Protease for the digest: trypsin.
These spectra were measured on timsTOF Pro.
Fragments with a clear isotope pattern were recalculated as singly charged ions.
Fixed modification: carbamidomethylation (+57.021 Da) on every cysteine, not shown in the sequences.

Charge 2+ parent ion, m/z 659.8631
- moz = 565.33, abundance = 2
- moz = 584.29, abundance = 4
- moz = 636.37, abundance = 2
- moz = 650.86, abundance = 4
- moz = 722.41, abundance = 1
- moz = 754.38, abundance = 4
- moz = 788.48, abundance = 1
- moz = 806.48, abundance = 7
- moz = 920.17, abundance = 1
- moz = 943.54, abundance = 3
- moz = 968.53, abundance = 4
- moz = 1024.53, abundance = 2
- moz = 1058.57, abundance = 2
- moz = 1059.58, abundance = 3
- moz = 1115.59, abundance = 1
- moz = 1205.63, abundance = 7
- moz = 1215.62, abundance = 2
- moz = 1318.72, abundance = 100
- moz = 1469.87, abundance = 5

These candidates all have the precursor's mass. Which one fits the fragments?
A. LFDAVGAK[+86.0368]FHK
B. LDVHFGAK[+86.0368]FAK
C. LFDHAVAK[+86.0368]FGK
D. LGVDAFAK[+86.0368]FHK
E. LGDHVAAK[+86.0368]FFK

Answer: C, LFDHAVAK[+86.0368]FGK. Ion types: b and y; matched: 3 for A, 1 for B, 10 for C, 1 for D and 1 for E.

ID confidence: 0.90
Labelled peaks: 565.33 = y4, 584.29 = b5, 636.37 = y5, 650.86 = p-H2O^2, 754.38 = b7, 806.48 = y7, 943.54 = y8, 968.53 = b8, 1058.57 = y9, 1115.59 = b9, 1205.63 = y10, 1318.72 = p